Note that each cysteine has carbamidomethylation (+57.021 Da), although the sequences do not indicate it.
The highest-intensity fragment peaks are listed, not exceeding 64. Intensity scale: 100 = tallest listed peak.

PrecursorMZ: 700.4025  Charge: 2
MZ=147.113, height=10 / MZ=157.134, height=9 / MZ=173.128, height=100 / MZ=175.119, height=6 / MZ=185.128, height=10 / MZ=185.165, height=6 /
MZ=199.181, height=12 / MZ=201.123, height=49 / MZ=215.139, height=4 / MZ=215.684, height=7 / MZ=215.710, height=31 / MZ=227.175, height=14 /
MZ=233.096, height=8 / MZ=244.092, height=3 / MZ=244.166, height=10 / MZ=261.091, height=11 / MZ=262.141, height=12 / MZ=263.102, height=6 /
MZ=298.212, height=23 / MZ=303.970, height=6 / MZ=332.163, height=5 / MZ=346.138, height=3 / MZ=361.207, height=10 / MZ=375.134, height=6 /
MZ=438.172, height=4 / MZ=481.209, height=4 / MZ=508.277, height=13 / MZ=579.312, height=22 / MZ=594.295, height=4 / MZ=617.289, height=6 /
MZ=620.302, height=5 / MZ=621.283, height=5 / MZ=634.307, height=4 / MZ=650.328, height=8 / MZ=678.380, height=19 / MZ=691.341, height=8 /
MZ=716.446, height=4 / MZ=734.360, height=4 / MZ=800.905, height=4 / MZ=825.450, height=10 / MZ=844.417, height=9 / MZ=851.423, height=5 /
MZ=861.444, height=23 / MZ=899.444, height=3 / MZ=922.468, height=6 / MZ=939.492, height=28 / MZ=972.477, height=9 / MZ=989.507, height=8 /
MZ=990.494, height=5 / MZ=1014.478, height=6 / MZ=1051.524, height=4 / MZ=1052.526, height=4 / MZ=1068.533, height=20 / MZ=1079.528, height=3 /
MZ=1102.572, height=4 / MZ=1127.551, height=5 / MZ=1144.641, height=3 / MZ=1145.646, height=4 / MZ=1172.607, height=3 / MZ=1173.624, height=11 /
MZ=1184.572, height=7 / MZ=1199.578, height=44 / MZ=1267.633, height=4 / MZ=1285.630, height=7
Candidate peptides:
1. LLALQGIANDFPK - secure
Modifications: none
Elemental formula: C65H106N16O18
Mass error: +2.4 ppm
Cleavages seen: 8 of 12
Observed mass: 1398.790 Da
Order not fixed by the main ion series: G6-I7, N9-F11
Fragment annotation:
MZ=147.113, height=10, ann=y(1) / MZ=157.134, height=9, ann=unassigned / MZ=173.128, height=100, ann=unassigned / MZ=175.119, height=6, ann=unassigned / MZ=185.128, height=10, ann=unassigned / MZ=185.165, height=6, ann=unassigned /
MZ=199.181, height=12, ann=a(2) / MZ=201.123, height=49, ann=unassigned / MZ=215.139, height=4, ann=unassigned / MZ=215.684, height=7, ann=unassigned / MZ=215.710, height=31, ann=unassigned / MZ=227.175, height=14, ann=b(2) /
MZ=233.096, height=8, ann=unassigned / MZ=244.092, height=3, ann=unassigned / MZ=244.166, height=10, ann=y(2) / MZ=261.091, height=11, ann=unassigned / MZ=262.141, height=12, ann=unassigned / MZ=263.102, height=6, ann=unassigned /
MZ=298.212, height=23, ann=b(3) / MZ=303.970, height=6, ann=unassigned / MZ=332.163, height=5, ann=unassigned / MZ=346.138, height=3, ann=unassigned / MZ=361.207, height=10, ann=unassigned / MZ=375.134, height=6, ann=unassigned /
MZ=438.172, height=4, ann=unassigned / MZ=481.209, height=4, ann=unassigned / MZ=508.277, height=13, ann=unassigned / MZ=579.312, height=22, ann=unassigned / MZ=594.295, height=4, ann=unassigned / MZ=617.289, height=6, ann=unassigned /
MZ=620.302, height=5, ann=y(5) / MZ=621.283, height=5, ann=unassigned / MZ=634.307, height=4, ann=unassigned / MZ=650.328, height=8, ann=unassigned / MZ=678.380, height=19, ann=unassigned / MZ=691.341, height=8, ann=y(6) /
MZ=716.446, height=4, ann=unassigned / MZ=734.360, height=4, ann=unassigned / MZ=800.905, height=4, ann=unassigned / MZ=825.450, height=10, ann=unassigned / MZ=844.417, height=9, ann=y(8)-NH3 / MZ=851.423, height=5, ann=unassigned /
MZ=861.444, height=23, ann=y(8) / MZ=899.444, height=3, ann=unassigned / MZ=922.468, height=6, ann=unassigned / MZ=939.492, height=28, ann=unassigned / MZ=972.477, height=9, ann=y(9)-NH3 / MZ=989.507, height=8, ann=y(9) /
MZ=990.494, height=5, ann=unassigned / MZ=1014.478, height=6, ann=unassigned / MZ=1051.524, height=4, ann=unassigned / MZ=1052.526, height=4, ann=unassigned / MZ=1068.533, height=20, ann=unassigned / MZ=1079.528, height=3, ann=unassigned /
MZ=1102.572, height=4, ann=unassigned / MZ=1127.551, height=5, ann=unassigned / MZ=1144.641, height=3, ann=unassigned / MZ=1145.646, height=4, ann=unassigned / MZ=1172.607, height=3, ann=unassigned / MZ=1173.624, height=11, ann=y(11) /
MZ=1184.572, height=7, ann=unassigned / MZ=1199.578, height=44, ann=unassigned / MZ=1267.633, height=4, ann=unassigned / MZ=1285.630, height=7, ann=unassigned
Probably mixed in: TVMENFVAFVDK [z=2] - b(2) 201.123, y(2) 262.141, b(3) 332.163, y(3) 361.207, y(4) 508.277, y(5) 579.312, y(6) 678.380, y(7) 825.450, y(8) 939.492, y(9) 1068.533, y(10) 1199.578

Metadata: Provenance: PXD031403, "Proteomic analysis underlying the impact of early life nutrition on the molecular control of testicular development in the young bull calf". Sample origin: Bos taurus. Sample conditions: material: testes parenchyma. The digesting enzyme was trypsin. Fragmentation: HCD; instrument: Q Exactive.